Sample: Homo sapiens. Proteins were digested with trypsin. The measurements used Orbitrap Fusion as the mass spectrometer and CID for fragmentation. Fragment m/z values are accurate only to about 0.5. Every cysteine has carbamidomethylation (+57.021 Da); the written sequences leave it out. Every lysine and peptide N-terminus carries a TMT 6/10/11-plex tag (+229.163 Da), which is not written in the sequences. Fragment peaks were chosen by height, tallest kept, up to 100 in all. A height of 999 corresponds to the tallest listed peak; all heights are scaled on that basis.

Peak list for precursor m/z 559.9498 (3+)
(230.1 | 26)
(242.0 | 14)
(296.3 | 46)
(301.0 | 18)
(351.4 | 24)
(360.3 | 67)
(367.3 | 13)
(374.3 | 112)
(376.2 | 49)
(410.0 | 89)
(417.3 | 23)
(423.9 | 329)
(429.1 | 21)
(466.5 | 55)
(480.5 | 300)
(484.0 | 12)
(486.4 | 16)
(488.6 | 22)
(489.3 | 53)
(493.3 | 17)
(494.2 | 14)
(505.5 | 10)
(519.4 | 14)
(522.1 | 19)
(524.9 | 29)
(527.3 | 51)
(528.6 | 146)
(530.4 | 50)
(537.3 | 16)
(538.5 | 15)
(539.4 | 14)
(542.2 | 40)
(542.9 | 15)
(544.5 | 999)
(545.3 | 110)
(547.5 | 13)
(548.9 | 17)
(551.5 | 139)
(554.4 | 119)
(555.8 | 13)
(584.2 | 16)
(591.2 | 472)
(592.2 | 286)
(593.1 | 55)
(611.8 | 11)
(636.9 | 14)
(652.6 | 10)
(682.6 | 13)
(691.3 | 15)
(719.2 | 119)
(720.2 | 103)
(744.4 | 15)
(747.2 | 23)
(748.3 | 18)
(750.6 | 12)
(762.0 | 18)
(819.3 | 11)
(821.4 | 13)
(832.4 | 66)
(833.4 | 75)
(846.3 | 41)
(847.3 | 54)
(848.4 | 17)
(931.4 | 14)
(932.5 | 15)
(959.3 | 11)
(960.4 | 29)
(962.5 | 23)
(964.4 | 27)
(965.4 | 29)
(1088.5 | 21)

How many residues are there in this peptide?
12 residues long.

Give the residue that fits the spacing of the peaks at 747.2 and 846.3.
The gap amounts to 99.1; the matching residue is valine (V) at residue mass 99.1.

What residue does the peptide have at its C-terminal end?
Residue: arginine (R).

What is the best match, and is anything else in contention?
HCGYVLQPSTMR (almost certain, 99%)

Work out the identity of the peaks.
591.2 y5, 296.3 y5(2+), 719.2 y6, 360.3 y6(2+), 832.4 y7, 466.5 y8(2+), 527.3 b2, 747.2 b4, 374.3 b4(2+), 846.3 b5, 423.9 b5(2+), 480.5 b6(2+), 544.5 b7(2+)

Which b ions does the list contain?
b2, b4, b5, b6 and b7.

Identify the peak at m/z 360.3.
m/z 360.3 is due to y6(2+), that is, the last 6 residues (QPSTMR), charge 2+.

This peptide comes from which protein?
1-phosphatidylinositol 4,5-bisphosphate phosphodiesterase gamma-1 (PLCG1, P19174), residues 1059 to 1070.